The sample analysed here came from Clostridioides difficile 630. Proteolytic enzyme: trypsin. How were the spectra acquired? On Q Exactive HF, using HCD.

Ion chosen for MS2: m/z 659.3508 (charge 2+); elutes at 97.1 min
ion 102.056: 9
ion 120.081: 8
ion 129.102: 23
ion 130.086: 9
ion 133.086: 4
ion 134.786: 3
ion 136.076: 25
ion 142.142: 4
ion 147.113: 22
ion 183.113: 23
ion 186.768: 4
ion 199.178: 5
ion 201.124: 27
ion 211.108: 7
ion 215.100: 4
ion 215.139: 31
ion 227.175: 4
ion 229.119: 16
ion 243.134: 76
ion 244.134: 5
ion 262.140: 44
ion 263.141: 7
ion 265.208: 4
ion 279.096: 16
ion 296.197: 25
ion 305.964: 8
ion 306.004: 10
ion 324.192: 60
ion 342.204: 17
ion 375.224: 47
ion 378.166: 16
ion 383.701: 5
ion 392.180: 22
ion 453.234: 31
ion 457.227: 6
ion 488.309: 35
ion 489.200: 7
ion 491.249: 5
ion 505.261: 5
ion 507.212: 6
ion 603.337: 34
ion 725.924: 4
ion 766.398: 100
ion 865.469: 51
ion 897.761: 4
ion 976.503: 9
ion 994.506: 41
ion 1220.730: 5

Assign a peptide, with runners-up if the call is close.
[-17.0265]-QVIEVYDILDK [99%]

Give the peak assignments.
* 102.056 = immonium E
* 129.102 = y1-H2O
* 130.086 = y1-NH3
* 136.076 = immonium Y
* 147.113 = y1
* 183.113 = a2
* 201.124 = internal EV-CO
* 211.108 = b2
* 215.139 = internal IE-CO
* 227.175 = internal IL
* 229.119 = internal EV
* 243.134 = internal IE
* 262.140 = y2
* 263.141 = internal VY
* 279.096 = internal YD
* 296.197 = a3
* 324.192 = b3
* 342.204 = internal VIE
* 375.224 = y3
* 378.166 = internal VYD
* 383.701 = y6++
* 392.180 = internal EVY
* 453.234 = b4
* 457.227 = internal DILD
* 488.309 = y4
* 491.249 = internal VYDI
* 507.212 = internal EVYD
* 603.337 = y5
* 766.398 = y6
* 865.469 = y7
* 976.503 = y8-H2O
* 994.506 = y8

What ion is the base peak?
The identity of the m/z 766.398 peak is y6: the last 6 residues (YDILDK), charge 1+.

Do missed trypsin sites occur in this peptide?
There are none.